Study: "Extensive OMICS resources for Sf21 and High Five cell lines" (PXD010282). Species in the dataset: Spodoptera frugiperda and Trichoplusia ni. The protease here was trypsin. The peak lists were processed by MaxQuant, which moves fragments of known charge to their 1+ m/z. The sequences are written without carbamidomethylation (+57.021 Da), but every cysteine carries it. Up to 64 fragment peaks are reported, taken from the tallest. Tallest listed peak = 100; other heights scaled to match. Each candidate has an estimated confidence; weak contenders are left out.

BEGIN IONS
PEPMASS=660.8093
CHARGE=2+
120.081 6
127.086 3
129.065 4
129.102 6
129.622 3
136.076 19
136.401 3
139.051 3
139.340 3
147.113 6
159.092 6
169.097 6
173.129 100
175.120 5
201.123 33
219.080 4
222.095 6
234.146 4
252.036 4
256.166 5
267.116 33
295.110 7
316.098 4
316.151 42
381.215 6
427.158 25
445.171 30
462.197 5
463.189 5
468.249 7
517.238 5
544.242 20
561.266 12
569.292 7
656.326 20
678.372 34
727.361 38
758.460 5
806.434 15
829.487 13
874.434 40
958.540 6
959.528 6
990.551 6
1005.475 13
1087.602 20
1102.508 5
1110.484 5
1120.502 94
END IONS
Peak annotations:
147.113	y1
234.146	y2
381.215	y3
468.249	y4
569.292	y5
656.326	y6
727.361	y7
874.434	y8
1005.475	y9
1120.502	y10
201.123	b2
316.151	b3
129.102	y1-H2O
173.129	a2
120.081	F immonium
Shortlist:
1) TVDMFASTSFSK (99%)
Monoisotopic mass: 1319.6068 Da; Matched intensity: 56%; Bonds covered: 10 of 11; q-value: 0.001; Protein match: Uncharacterized protein LOC113508942 isoform X1 (LOC113508942, A0A7E5X5Q3); Residues: 1042-1053; Protein's organism: Trichoplusia ni; Observed mass: 1319.604 Da